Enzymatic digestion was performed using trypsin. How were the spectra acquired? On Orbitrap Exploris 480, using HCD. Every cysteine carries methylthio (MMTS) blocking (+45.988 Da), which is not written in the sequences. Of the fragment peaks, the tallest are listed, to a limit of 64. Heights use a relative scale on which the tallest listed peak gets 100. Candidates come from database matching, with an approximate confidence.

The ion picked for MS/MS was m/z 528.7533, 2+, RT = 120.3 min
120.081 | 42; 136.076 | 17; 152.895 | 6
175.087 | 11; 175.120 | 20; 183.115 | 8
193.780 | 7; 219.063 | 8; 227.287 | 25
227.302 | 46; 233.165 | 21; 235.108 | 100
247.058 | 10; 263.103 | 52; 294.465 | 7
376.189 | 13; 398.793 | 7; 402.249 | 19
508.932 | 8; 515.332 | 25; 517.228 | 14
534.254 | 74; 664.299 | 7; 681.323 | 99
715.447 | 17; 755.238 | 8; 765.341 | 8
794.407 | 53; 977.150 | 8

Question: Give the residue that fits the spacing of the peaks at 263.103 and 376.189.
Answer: Between the peaks lies a gap of 113.086, matching leucine or isoleucine (L/I), for which the residue mass is 113.084.

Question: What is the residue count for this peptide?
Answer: A total of 8 residues.

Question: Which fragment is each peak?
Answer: imm F 120.08, y1+ 175.12, int(PC-CO) 219.06, a2+ 235.11, int(PC) 247.06, b2+ 263.10, b3+ 376.19, y4-NH3+ 517.23, y4+ 534.25, y5-NH3+ 664.30, y5+ 681.32, y6+ 794.41

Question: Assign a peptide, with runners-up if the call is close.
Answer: DFIFPCLR 0.99

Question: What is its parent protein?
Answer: Argininosuccinate synthase, chloroplastic (At4g24830, Q9SZX3), residues 165 to 172; number of other genes with the same peptide: 1.

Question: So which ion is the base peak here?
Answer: The peak at m/z 235.108 is assigned to a2+, which represents the first 2 residues (DF), charge 1+, minus CO.

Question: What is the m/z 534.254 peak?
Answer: The signal at m/z 534.254 corresponds to y4+, namely the last 4 residues (PCLR), charge 1+.

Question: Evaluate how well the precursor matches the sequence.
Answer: Using the theoretical m/z of 528.7539, one obtains an error of -1.1 ppm.